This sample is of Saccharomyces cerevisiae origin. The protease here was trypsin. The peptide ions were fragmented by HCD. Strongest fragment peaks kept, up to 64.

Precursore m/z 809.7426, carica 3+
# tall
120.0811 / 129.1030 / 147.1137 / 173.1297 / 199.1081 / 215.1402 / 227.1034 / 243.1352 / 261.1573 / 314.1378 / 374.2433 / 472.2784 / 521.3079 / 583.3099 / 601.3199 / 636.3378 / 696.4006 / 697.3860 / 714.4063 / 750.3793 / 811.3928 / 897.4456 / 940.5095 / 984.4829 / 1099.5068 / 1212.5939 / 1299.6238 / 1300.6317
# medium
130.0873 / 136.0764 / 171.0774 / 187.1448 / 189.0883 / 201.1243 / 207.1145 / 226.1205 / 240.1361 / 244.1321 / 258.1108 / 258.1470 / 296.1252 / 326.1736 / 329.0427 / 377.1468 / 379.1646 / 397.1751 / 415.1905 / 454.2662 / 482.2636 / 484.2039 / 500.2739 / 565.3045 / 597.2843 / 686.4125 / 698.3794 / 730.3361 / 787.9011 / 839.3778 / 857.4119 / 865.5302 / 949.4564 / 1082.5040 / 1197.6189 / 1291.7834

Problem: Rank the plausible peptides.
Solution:
  IEKETLPESTSLDSFNDFLNK [99%]

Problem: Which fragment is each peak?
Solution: 147.1137 (y1); 261.1573 (y2); 374.2433 (y3); 521.3079 (y4); 636.3378 (y5); 750.3793 (y6); 897.4456 (y7); 984.4829 (y8); 1099.5068 (y9); 1212.5939 (y10); 1299.6238 (y11); 857.4119 (y15++); 243.1352 (b2); 500.2739 (b4); 601.3199 (b5); 714.4063 (b6); 940.5095 (b8); 129.1030 (y1-H2O); 130.0873 (y1-NH3); 244.1321 (y2-NH3); 482.2636 (b4-H2O); 583.3099 (b5-H2O); 696.4006 (b6-H2O); 697.3860 (b6-NH3); 1197.6189 (b11-H2O); 215.1402 (a2); 472.2784 (a4); 686.4125 (a6); 171.0774 (int. ST-H2O); 173.1297 (int. SL-CO); 189.0883 (int. ST); 199.1081 (int. PE-CO); 201.1243 (int. SL); 227.1034 (int. PE); 240.1361 (int. EK-H2O); 258.1470 (int. EK); 296.1252 (int. PES-H2O); 314.1378 (int. PES); 377.1468 (int. FND); 120.0811 (immonium F); 1300.6317 (y11 13C)

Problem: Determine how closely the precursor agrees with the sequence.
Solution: The m/z calculates to 809.7357, so the error is +8.5 ppm.

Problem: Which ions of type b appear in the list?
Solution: b2, b4, b5, b6 and b8.

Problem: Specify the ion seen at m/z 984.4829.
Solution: The peak at m/z 984.4829 comes from y8, that is, the last 8 residues (SFNDFLNK), charge 1+.